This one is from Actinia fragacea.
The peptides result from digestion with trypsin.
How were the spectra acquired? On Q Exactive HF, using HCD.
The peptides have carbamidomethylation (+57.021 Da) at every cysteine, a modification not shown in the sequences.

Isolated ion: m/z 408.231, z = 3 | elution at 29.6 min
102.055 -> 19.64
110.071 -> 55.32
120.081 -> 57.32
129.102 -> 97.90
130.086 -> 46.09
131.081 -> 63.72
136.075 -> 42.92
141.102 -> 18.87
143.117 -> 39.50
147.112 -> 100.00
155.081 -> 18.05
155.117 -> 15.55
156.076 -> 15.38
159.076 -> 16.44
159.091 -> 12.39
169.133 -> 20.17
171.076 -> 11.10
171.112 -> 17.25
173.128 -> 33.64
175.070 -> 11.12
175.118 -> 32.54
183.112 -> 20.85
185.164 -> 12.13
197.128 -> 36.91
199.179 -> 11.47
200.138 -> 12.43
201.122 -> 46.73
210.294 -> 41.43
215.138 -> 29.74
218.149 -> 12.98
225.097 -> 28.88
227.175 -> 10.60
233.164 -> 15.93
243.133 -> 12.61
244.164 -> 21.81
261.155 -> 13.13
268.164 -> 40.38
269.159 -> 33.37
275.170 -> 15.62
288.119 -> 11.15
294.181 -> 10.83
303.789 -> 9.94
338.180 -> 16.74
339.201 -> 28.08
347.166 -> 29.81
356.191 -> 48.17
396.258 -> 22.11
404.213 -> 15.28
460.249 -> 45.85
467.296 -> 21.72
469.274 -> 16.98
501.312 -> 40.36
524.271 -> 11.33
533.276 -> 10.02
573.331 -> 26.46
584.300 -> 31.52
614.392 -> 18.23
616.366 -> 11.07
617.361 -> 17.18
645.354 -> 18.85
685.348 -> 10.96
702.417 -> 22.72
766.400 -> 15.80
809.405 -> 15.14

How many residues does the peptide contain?
It contains 12 residues.

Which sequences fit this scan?
KAPVAATDISHL, 99%

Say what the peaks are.
y2+ (269.159); y3+ (356.191); y4+ (469.274); y5+ (584.300); y6+ (685.348); b2+ (200.138); b4+ (396.258); b5+ (467.296); y3-H2O+ (338.180); y8-H2O+ (809.405); b2-NH3+ (183.112); b6-NH3++ (261.155); imm H (110.071)

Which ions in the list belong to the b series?
b2, b4 and b5.

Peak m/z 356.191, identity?
m/z 356.191 is identified as y3+, representing the last 3 residues (SHL), charge 1+.